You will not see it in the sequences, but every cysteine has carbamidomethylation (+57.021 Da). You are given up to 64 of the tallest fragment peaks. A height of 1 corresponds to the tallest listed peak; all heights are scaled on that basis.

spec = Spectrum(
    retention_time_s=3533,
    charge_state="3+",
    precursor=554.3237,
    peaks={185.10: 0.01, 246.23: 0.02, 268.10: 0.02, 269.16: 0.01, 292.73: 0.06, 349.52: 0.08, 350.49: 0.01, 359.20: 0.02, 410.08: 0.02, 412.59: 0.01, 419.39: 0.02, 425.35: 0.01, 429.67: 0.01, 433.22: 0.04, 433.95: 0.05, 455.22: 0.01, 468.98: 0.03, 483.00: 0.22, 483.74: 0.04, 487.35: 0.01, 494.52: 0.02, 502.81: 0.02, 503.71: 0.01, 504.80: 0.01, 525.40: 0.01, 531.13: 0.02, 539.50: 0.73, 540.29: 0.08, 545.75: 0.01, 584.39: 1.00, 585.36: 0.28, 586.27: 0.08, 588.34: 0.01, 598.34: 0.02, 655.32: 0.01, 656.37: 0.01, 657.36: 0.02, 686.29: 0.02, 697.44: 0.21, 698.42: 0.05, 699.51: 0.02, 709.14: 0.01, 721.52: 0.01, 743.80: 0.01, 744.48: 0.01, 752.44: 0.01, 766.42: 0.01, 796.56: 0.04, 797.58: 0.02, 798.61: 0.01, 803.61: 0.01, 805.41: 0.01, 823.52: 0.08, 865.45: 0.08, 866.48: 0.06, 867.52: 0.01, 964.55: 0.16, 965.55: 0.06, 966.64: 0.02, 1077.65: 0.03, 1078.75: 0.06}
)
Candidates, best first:
1. FHELAPGLVLPQIAR	firm
Theoretical neutral mass: 1659.9461 Da
Matched intensity: 74%
Backbone bonds with an ion: 4 of 14
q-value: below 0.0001
Stretches of unproven order: F1-P6, G7-L8, P11-R15
Peak annotations:
- y5, 584.39
- y5^2, 292.73
- y6, 697.44
- y7, 796.56
- y9^2, 483.74
- b8, 865.45
- b8^2, 433.22
- b9, 964.55
- b9^2, 483.00
- b10, 1077.65
- b10^2, 539.50
- y5 13C, 585.36
- y6 13C, 698.42
- y7 13C, 797.58
- b9 13C, 965.55

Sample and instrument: Organism: Cutibacterium granulosum DSM 20700. Proteins were cut into peptides with trypsin. The peptide ions were fragmented by CID; the mass spectrometer was Orbitrap Fusion Lumos. Fragment tolerance: 0.5 m/z.